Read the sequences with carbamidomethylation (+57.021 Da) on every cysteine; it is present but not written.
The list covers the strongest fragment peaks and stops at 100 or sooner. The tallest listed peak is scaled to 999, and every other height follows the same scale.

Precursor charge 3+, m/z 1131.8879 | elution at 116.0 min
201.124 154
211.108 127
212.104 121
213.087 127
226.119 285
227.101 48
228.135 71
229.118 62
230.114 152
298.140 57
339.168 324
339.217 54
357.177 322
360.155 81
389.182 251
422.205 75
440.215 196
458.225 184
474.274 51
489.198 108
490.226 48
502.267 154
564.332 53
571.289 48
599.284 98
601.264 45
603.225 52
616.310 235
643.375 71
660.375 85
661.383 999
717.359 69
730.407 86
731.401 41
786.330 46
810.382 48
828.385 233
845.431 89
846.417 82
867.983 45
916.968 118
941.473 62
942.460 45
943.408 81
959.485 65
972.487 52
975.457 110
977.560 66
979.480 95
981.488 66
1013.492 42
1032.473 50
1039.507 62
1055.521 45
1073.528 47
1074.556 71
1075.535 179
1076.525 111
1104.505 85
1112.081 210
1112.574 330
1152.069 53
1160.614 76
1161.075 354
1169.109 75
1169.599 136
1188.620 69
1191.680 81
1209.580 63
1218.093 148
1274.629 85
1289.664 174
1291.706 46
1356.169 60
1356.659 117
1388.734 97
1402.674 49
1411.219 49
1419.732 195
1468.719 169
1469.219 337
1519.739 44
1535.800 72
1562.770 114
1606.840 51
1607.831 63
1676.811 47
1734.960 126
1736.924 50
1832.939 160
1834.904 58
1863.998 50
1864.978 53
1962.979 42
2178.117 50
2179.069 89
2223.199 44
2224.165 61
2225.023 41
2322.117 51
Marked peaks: {"201.124": "a2", "211.108": "b2-18", "212.104": "internal NP", "226.119": "internal PQ", "227.101": "internal EP", "228.135": "internal VQ", "229.118": "b2", "230.114": "internal QT", "298.140": "internal PEA", "339.168": "b3-18", "339.217": "y3", "357.177": "b3", "360.155": "internal PFD", "389.182": "internal PQY", "440.215": "b4-18", "458.225": "b4", "489.198": "internal PFDE", "502.267": "internal PQYL", "564.332": "y5", "616.310": "internal PQYLN", "643.375": "y6-18", "661.383": "y6", "730.407": "y7-98", "810.382": "y7-18", "828.385": "y7", "845.431": "y8-98", "867.983": "y16-98^2", "916.968": "y16^2", "941.473": "b8-18", "942.460": "b8-17", "943.408": "y8", "959.485": "b8", "972.487": "y17-18^2", "977.560": "y9-98", "981.488": "y17^2", "1055.521": "b9-18", "1073.528": "b9", "1075.535": "y9", "1112.081": "y20-98^2", "1112.574": "y20-98^2 M+1", "1152.069": "y20-18^2", "1161.075": "y20^2", "1169.109": "y21-98^2", "1188.620": "y10", "1191.680": "y11-98", "1209.580": "y21-17^2", "1218.093": "y21^2", "1274.629": "y22^2", "1289.664": "y11", "1356.169": "y23^2", "1356.659": "y23^2 M+1", "1388.734": "y12", "1419.732": "y25-98^2", "1468.719": "y25^2", "1469.219": "y25^2 M+1", "1535.800": "y13", "1606.840": "y14", "1607.831": "y14 M+1", "1734.960": "y16-98", "1832.939": "y16", "1863.998": "y17-98"}
Leading candidate: EVQTPQYLNPFDEPEAFVTIK[Label:2H(4)]DS[Phospho]PPQSTK[Label:2H(4)] 0.99
Theoretical neutral mass: 3392.6305 Da
Precursor error: +3.3 ppm
Backbone bonds with an ion: 20 of 28
Source protein: EH domain-binding protein 1 (EHBP1, Q8NDI1)
Position in protein: 313-341
Order not fixed by the main ion series: E1-V2, P5-Q6, P10-D12, P14-E15, P25-Q26, S27-K29

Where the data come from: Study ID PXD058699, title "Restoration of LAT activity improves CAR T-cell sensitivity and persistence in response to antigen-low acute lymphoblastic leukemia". Organism of origin: Homo sapiens. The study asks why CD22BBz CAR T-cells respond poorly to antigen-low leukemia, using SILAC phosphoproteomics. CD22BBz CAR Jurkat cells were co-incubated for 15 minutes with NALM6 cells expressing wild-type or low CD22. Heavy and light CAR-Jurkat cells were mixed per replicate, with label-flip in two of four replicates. Recorded for this sample: strain: Jurkat (CD22BBz CAR clone) co-incubated with NALM6; material: cells; time: 15 min co-incubation; extract: phosphopeptides (TiO2 and Fe-NTA enrichment); fraction: high pH fraction 6. Protease: trypsin. Instrument and fragmentation method: Q Exactive HF-X, HCD.